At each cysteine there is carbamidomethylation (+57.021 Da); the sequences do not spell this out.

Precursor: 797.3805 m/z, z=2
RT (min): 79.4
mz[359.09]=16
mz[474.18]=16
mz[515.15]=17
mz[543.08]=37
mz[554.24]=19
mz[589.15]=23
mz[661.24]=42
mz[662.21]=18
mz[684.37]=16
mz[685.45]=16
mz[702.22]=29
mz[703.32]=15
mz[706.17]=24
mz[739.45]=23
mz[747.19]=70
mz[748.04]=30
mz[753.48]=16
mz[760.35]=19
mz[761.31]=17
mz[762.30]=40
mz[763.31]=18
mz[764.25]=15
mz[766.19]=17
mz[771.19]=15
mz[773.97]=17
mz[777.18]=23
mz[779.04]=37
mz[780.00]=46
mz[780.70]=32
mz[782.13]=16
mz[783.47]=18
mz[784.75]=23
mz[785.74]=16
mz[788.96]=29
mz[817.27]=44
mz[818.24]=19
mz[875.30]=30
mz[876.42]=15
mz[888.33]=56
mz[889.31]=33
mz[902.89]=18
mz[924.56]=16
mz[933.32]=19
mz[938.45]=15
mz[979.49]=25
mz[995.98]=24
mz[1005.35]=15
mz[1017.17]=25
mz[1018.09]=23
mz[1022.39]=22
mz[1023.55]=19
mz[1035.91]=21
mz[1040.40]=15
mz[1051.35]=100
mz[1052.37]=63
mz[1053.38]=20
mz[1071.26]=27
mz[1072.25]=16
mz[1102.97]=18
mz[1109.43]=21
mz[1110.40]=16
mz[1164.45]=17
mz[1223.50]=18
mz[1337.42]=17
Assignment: AWGDIYADLDDLAR (prob. 0.99)
Calculated monoisotopic mass: 1592.7471 Da
Error: -0.4 ppm
Intensity explained: 36%
Cleavages seen: 9 of 13
Neutral mass: 1592.746 Da
Order not fixed by the main ion series: W2-D4, L12-R14
Peak labels: 359.09 y3; 474.18 y4; 589.15 y5; 702.22 y6; 817.27 y7; 888.33 y8; 1051.35 y9; 1164.45 y10; 762.30 y13++; 543.08 b5; 706.17 b6; 777.18 b7; 1005.35 b9; 515.15 a5; 703.32 y6 iso1; 818.24 y7 iso1; 889.31 y8 iso1; 1052.37 y9 iso1

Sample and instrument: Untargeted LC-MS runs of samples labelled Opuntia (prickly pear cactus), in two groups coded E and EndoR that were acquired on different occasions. The peptides result from digestion with trypsin. Precursors were fragmented using CID. Fragment masses are of low resolution, good to about 0.5 m/z.